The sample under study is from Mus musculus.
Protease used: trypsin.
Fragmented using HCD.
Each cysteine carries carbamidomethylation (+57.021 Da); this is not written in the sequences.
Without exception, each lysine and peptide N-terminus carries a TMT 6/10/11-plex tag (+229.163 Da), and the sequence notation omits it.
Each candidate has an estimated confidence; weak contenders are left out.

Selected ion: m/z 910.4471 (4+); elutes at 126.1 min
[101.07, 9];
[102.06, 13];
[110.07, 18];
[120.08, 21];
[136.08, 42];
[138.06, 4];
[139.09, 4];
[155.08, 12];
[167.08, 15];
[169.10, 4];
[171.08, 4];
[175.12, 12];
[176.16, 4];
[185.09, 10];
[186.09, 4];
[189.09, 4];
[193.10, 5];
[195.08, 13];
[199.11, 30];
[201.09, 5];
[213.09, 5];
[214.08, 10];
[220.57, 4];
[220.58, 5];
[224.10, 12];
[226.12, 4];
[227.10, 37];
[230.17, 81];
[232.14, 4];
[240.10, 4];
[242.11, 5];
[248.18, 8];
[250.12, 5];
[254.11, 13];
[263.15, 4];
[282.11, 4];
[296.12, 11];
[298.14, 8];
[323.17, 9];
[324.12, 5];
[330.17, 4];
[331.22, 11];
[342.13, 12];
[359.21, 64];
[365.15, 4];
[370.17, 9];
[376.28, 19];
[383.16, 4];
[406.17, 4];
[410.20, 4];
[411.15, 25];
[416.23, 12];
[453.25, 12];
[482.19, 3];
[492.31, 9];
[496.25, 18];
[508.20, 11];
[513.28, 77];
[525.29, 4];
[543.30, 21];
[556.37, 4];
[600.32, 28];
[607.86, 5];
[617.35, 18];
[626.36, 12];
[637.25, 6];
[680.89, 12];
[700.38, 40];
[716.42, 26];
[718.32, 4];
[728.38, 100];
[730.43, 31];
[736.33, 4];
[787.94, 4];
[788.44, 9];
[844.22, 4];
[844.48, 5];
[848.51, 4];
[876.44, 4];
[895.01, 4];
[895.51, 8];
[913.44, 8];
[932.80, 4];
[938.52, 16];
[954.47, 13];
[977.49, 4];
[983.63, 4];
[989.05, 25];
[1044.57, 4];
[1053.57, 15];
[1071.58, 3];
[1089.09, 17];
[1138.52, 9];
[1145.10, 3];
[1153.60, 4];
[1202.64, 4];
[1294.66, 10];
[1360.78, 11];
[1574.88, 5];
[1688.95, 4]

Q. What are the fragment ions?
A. 101.07 imm(Q), 102.06 imm(E), 120.08 imm(F), 167.08 internal PS-H2O, 171.08 internal TS-H2O, 175.12 y1, 185.09 internal PS, 186.09 internal GQ, 189.09 internal TS, 199.11 internal PE-CO, 201.09 internal EA, 224.10 internal PSG-H2O, 226.12 internal QP, 227.10 internal PE, 230.17 cleaved tag, 232.14 y2, 242.11 internal PSG, 298.14 internal PEA, 324.12 internal PED-H2O, 330.17 internal TLD, 331.22 a1, 342.13 internal PED, 359.21 b1, 370.17 internal PSGQ, 416.23 y4, 492.31 y7^2, 496.25 y5-NH3, 513.28 y5, 525.29 b3-H2O, 543.30 b3, 600.32 b4, 626.36 y6, 680.89 y10^2, 700.38 a5, 728.38 b5, 730.43 y11^2, 787.94 y12^2, 844.48 y13^2, 895.01 y14^2, 895.51 y14^2+i, 938.52 y15^2, 954.47 b7, 983.63 y7, 989.05 y16^2, 1044.57 y17-H2O^2, 1053.57 y17^2, 1089.09 y18^2, 1138.52 b9-H3PO4, 1145.10 y19-NH3^2, 1153.60 y19^2, 1360.78 y10, 1574.88 y12

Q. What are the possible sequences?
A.
1. EPSGQPEDS(ph)PEAETSTLDVFTEKLPPSGR, 99%